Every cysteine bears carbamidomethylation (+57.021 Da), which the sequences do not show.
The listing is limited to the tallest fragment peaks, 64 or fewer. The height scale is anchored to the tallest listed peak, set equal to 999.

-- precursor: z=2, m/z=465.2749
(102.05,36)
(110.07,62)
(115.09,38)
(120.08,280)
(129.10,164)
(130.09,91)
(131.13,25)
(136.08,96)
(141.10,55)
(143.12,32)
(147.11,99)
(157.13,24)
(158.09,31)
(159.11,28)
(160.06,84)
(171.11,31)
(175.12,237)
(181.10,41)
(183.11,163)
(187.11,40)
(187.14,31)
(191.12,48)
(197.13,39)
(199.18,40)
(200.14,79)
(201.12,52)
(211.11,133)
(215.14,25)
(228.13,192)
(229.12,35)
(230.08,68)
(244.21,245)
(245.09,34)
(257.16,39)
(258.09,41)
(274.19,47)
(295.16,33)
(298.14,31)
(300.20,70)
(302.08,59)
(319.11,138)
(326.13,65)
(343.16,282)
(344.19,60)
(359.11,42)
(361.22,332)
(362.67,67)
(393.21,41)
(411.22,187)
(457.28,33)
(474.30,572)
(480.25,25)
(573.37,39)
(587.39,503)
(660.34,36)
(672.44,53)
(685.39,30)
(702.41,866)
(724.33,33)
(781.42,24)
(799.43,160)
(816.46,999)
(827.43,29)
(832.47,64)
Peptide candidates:
  INDLLSVR - secure
PTMs: none
Chemical formula: C40H72N12O13
Error: +1.1 ppm
Matched intensity: 66%
Backbone bonds with an ion: 7 of 7
Protein: Uncharacterized protein (EHI_004880, C4M083)
Residues: 171-178
Taxon: Entamoeba histolytica
Precursor neutral mass: 928.535 Da
Stretches of unproven order: none
Interpreted peaks:
- 158.09: y1-NH3
- 159.11: internal SV-CO
- 175.12: y1
- 183.11: internal LS-H2O
- 187.11: internal SV
- 200.14: a2
- 201.12: internal LS
- 211.11: b2-NH3
- 228.13: b2
- 229.12: internal DL
- 230.08: internal ND
- 257.16: y2-NH3
- 274.19: y2
- 326.13: b3-NH3
- 343.16: b3
- 344.19: y3-NH3
- 361.22: y3
- 457.28: y4-NH3
- 474.30: y4
- 587.39: y5
- 685.39: y6-NH3
- 702.41: y6
- 799.43: y7-NH3
- 816.46: y7

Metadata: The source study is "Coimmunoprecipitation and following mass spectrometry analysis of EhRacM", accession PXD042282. The sample was taken from Entamoeba histolytica HM-1:IMSS. Sample conditions: strain: HM-1:IMSS; material: trophozoites; genotype: empty vector (pEhEx-HA mock); treatment: DSP crosslinking; medium: BIS medium; extract: anti-HA co-immunoprecipitation eluate. Enzymatic digestion was performed using trypsin. Instrument used: Orbitrap Fusion Lumos.